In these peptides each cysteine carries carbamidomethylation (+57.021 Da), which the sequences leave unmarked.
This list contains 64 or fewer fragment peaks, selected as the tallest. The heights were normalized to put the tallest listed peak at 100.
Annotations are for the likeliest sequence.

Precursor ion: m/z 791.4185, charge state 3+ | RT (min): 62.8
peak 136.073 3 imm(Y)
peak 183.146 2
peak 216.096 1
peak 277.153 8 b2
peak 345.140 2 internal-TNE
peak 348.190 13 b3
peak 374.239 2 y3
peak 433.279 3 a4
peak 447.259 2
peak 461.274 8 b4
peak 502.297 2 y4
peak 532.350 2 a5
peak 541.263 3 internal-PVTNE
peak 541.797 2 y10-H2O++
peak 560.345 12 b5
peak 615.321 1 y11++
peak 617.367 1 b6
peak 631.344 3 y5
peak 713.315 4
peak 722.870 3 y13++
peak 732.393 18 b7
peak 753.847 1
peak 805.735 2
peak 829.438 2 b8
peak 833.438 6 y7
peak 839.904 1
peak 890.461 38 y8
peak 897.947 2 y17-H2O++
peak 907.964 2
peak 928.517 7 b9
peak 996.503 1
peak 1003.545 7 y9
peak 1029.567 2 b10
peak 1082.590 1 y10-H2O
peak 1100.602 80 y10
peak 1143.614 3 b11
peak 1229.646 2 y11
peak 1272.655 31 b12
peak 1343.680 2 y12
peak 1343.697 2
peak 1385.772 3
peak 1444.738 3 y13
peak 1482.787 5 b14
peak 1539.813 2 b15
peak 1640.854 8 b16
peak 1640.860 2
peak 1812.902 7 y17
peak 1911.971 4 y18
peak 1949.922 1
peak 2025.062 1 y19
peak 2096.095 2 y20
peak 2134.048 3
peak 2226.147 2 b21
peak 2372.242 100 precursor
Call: YLALVGDPVTNEPIGTTEQNLK
Estimated confidence: very strong, 99%
PTMs: none
Precursor error: +2.8 ppm
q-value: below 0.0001
Observed mass: 2371.234 Da

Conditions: The specimen is from Cuniculiplasma divulgatum. Conditions of this sample: strain: S5 (JCM 30642T); material: cells; medium: modified DSMZ medium 88. The proteins had been digested by trypsin.